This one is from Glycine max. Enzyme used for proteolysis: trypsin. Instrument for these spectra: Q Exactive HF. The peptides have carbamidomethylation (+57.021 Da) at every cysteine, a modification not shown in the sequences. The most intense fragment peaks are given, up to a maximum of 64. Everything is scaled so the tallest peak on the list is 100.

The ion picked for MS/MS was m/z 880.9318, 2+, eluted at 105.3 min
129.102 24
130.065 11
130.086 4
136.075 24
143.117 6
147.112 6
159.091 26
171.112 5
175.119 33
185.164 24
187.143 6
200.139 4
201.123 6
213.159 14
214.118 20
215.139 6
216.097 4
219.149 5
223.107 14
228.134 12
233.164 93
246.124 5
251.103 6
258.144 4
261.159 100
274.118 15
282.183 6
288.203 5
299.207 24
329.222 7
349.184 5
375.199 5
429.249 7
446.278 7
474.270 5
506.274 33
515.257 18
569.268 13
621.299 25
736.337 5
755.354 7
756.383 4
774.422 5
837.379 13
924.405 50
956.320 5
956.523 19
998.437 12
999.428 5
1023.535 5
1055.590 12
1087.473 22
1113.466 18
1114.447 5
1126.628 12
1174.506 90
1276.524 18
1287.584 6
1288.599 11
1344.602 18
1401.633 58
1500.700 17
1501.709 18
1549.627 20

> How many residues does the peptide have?
Residue count: 16.

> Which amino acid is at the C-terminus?
R = arginine.

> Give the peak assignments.
261.159 = b2; 233.164 = a2; 1174.506 = y10; 1401.633 = y13; 924.405 = y8; 506.274 = y4; 175.119 = y1; 621.299 = y5; 136.075 = imm. Y; 1087.473 = y9; 214.118 = internal VGG; 1501.709 = y14 M+1; 1344.602 = y12; 1500.700 = y14; 223.107 = internal SY-CO; 837.379 = y7; 228.134 = internal GGI; 446.278 = a5; 251.103 = internal SY; 201.123 = internal IS; 1287.584 = y11; 143.117 = internal GI-CO; 474.270 = b5; 288.203 = y2; 736.337 = y6; 171.112 = internal GI; 258.144 = internal GIS

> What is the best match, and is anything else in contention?
LFVGGISYSTDDMSLR
Confidence: 0.99
Other contenders: none close

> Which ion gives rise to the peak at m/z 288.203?
The signal at m/z 288.203 corresponds to y2, namely the last 2 residues (LR), charge 1+.

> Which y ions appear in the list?
y1, y2, y4, y5, y6, y7, y8, y9, y10, y11, y12, y13 and y14.

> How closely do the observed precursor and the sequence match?
Theory gives m/z 880.9298; the error is then +2.2 ppm.